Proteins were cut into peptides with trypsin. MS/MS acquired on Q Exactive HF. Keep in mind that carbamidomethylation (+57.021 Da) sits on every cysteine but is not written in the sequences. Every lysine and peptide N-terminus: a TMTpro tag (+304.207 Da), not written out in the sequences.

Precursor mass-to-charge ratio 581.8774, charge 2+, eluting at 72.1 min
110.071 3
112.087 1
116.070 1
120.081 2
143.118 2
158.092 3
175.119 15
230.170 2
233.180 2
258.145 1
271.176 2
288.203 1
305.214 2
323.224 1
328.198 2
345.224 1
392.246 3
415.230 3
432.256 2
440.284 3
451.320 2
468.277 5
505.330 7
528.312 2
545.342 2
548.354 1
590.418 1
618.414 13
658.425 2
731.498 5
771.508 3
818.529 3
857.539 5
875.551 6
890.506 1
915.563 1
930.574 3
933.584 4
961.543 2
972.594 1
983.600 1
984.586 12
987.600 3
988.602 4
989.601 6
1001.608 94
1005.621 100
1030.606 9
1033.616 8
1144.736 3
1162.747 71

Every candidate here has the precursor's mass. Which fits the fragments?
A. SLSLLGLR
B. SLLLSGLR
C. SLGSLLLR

Candidate B. Matched b and y ions stand at 9 for A, 13 for B and 7 for C.

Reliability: almost certain
Peak labels:
precursor	1162.75
y1	175.12
b3	618.41
b2	505.33
b6	875.55
b4	731.50
b6-H2O	857.54
y1-NH3	158.09
y7	771.51
b1	392.25
y4-NH3	415.23
b5	818.53
y6	658.43
tag ion	305.21
y3-NH3	328.20
y5	545.34
y4	432.26
y2-NH3	271.18
y5-NH3	528.31
R-NH3 immonium	112.09
y3	345.22
a3	590.42
y2	288.20